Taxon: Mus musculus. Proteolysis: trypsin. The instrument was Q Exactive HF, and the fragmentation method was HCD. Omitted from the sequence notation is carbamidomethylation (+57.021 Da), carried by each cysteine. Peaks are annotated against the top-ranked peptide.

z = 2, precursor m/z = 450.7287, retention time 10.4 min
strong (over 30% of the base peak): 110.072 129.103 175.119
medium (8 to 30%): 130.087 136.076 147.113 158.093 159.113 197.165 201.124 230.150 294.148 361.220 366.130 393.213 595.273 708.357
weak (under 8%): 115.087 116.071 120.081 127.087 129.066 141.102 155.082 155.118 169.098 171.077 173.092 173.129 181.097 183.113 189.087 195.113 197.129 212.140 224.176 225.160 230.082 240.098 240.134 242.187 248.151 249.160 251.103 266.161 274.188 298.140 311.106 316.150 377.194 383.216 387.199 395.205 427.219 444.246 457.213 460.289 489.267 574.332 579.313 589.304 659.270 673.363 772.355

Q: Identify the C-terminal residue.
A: Lysine, K.

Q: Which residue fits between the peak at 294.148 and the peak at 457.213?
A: A difference of 163.065 is observed; it matches tyrosine (Y), residue mass 163.063.

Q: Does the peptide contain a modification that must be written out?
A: Yes, as follows: oxidation on M6.

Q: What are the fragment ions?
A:
mz,ion
147.113,y1 +K
294.148,y2 +M(ox)
457.213,y3 +Y
659.270,y5 +SD
772.355,y6 +I
242.187,b2 +KI
444.246,b4 +SD
129.103,y1-H2O
130.087,y1-NH3
230.150,y2-CH4SO
393.213,y3-CH4SO
595.273,y5-CH4SO
708.357,y6-CH4SO
224.176,b2-H2O
225.160,b2-NH3
427.219,b4-NH3
589.304,b5-H2O
136.076,immonium Y

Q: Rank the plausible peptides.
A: KISDYM(ox)K
Reliability: 0.99
Competing matches: -